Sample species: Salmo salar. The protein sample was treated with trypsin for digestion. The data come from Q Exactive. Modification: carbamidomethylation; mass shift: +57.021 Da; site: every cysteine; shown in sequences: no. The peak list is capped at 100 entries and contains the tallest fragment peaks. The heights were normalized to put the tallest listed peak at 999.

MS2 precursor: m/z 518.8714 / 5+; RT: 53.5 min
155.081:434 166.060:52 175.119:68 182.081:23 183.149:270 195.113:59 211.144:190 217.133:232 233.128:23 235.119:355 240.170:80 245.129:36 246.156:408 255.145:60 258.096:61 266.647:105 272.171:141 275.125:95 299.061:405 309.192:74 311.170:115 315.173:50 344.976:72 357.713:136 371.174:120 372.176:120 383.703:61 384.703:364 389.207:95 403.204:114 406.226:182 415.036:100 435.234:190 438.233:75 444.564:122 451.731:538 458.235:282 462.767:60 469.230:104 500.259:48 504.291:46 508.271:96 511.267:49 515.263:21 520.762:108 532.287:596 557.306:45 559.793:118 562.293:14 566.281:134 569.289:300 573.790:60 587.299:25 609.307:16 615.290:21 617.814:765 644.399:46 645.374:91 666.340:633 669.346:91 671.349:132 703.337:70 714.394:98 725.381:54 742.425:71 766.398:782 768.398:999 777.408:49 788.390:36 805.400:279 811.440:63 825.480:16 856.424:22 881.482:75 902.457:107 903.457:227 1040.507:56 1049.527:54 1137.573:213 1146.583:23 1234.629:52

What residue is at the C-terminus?
Arginine, i.e. R.

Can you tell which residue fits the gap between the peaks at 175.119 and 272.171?
Gap of 97.052 observed, consistent with residue mass 97.053 for proline (P).

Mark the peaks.
175.119	y1 +R
272.171	y2 +P
435.234	y3 +Y
532.287	y4 +P
266.647	y4(2+)
669.346	y5 +H
766.398	y6 +P
383.703	y6(2+)
903.457	y7 +H
1040.507	y8 +H
520.762	y8(2+)
1137.573	y9 +P
569.289	y9(2+)
1234.629	y10 +P
617.814	y10(2+)
666.340	y11(2+) +P
444.564	y11(3+)
211.144	b2 +IP
645.374	b6
742.425	b7 +P
508.271	b9(2+) +LC
255.145	y2-NH3
183.149	a2
515.263	prec-H2O(5+)
195.113	internal-PP
217.133	internal-PF-CO
235.119	internal-HP
245.129	internal-PF
275.125	internal-HH
371.174	internal-PLC
372.176	internal-PHH
469.230	internal-PPHH
566.281	internal-PPPHH
703.337	internal-PPHHPH

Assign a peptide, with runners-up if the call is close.
IPPSIHPLCPFPPPHHPHPYPR, very strong

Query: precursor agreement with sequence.
The mass error is -0.4 ppm, as the calculated m/z is 518.8716.

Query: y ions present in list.
y1, y2, y3, y4, y5, y6, y7, y8, y9, y10 and y11.